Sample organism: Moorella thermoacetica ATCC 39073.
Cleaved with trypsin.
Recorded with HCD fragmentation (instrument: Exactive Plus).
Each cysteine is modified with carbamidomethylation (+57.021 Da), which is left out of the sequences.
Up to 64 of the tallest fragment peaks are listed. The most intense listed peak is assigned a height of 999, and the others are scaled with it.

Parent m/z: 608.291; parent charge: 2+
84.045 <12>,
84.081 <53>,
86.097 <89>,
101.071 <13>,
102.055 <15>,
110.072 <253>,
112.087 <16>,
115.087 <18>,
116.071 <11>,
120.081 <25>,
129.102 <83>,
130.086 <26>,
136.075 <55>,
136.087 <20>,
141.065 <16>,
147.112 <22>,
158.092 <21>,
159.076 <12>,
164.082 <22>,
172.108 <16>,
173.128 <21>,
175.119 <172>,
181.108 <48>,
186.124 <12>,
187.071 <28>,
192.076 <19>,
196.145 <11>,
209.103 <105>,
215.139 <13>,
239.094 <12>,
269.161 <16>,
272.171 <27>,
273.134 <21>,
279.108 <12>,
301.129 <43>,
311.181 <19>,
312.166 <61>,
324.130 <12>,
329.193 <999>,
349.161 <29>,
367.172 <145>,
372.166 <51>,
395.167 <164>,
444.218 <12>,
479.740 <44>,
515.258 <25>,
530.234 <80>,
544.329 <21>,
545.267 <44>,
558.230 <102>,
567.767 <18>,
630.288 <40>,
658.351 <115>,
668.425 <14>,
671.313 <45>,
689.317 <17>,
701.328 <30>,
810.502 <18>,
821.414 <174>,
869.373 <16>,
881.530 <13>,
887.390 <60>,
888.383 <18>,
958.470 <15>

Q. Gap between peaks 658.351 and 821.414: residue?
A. Gap 163.063: tyrosine (Y), residue mass 163.063.

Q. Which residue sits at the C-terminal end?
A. Arginine, written R.

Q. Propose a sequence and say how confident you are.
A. ADAHYLTDPGR [99%]

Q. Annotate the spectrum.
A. y3 at 329.193 | Imm-H at 110.072 | y7 at 821.414 | y1 at 175.119 | b4 at 395.167 | a4 at 367.172 | y6 at 658.351 | internal AH at 209.103 | b5 at 558.230 | Imm-L/I at 86.097 | a5 at 530.234 | y3-NH3 at 312.166 | b8 at 887.390 | Imm-Y at 136.075 | internal AHY at 372.166 | internal AH-CO at 181.108 | b6 at 671.313 | y8²⁺ at 479.740 | y5 at 545.267 | internal HY at 301.129 | b2 at 187.071 | y9²⁺ at 515.258 | y5²⁺ at 273.134 | y1-NH3 at 158.092 | y3-H2O at 311.181 | Imm-R-NH3 at 112.087 | b8-H2O at 869.373 | y8 at 958.470 | internal LT at 215.139 | internal DAH at 324.130 | y4 at 444.218 | a2 at 159.076

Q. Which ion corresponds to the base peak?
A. m/z: 329.193 | Ion: y3 | Description: the last 3 residues (PGR), charge 1+